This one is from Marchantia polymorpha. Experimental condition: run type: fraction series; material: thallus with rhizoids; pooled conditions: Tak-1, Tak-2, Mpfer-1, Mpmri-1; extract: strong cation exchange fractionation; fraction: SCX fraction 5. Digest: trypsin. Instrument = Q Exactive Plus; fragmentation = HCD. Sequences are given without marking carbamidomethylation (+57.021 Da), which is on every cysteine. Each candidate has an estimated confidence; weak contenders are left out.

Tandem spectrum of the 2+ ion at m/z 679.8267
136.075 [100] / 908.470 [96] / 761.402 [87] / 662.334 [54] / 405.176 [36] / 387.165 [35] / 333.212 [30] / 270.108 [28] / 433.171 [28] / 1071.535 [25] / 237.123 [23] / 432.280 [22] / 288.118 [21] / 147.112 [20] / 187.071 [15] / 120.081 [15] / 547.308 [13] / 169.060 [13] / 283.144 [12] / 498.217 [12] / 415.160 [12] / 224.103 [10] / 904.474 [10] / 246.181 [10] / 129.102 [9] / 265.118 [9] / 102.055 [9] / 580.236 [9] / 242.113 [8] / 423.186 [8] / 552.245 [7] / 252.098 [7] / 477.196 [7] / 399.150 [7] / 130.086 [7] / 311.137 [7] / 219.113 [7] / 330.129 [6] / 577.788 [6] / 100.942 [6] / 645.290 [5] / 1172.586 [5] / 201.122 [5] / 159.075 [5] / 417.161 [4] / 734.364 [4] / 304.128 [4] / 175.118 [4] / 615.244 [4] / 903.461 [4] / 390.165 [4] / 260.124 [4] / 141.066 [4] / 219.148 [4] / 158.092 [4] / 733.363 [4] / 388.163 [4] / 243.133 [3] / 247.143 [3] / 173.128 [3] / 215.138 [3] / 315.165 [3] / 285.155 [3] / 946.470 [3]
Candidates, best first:
#1 EGTYFVDDVSVK 99%
Modified residues: none; Precursor mass error: -1.0 ppm; Matched intensity: 75%; Bond coverage: 10 of 11; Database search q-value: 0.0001
Fragment assignments:
136.075 [100] <imm. Y> / 908.470 [96] <y8> / 761.402 [87] <y7> / 662.334 [54] <y6> / 405.176 [36] <none> / 387.165 [35] <none> / 333.212 [30] <y3> / 270.108 [28] <b3-H2O> / 433.171 [28] <b4-H2O> / 1071.535 [25] <y9> / 237.123 [23] <int(TY-CO)> / 432.280 [22] <y4> / 288.118 [21] <b3> / 147.112 [20] <y1> / 187.071 [15] <b2> / 120.081 [15] <imm. F> / 547.308 [13] <y5> / 169.060 [13] <b2-H2O> / 283.144 [12] <int(YF-CO)> / 498.217 [12] <none> / 415.160 [12] <none> / 224.103 [10] <none> / 904.474 [10] <none> / 246.181 [10] <y2> / 129.102 [9] <y1-H2O> / 265.118 [9] <int(TY)> / 102.055 [9] <a1> / 580.236 [9] <b5-H2O> / 242.113 [8] <none> / 423.186 [8] <none> / 552.245 [7] <none> / 252.098 [7] <none> / 477.196 [7] <int(FVDD)> / 399.150 [7] <none> / 130.086 [7] <y1-NH3> / 311.137 [7] <int(YF)> / 219.113 [7] <none> / 330.129 [6] <int(VDD)> / 577.788 [6] <y10-H2O++> / 100.942 [6] <none> / 645.290 [5] <none> / 1172.586 [5] <y10> / 201.122 [5] <none> / 159.075 [5] <a2> / 417.161 [4] <int(DDVS)> / 734.364 [4] <none> / 304.128 [4] <none> / 175.118 [4] <none> / 615.244 [4] <none> / 903.461 [4] <none> / 390.165 [4] <none> / 260.124 [4] <a3> / 141.066 [4] <none> / 219.148 [4] <int(FV-CO)> / 158.092 [4] <none> / 733.363 [4] <none> / 388.163 [4] <none> / 243.133 [3] <none> / 247.143 [3] <int(FV)> / 173.128 [3] <none> / 215.138 [3] <none> / 315.165 [3] <none> / 285.155 [3] <none> / 946.470 [3] <none>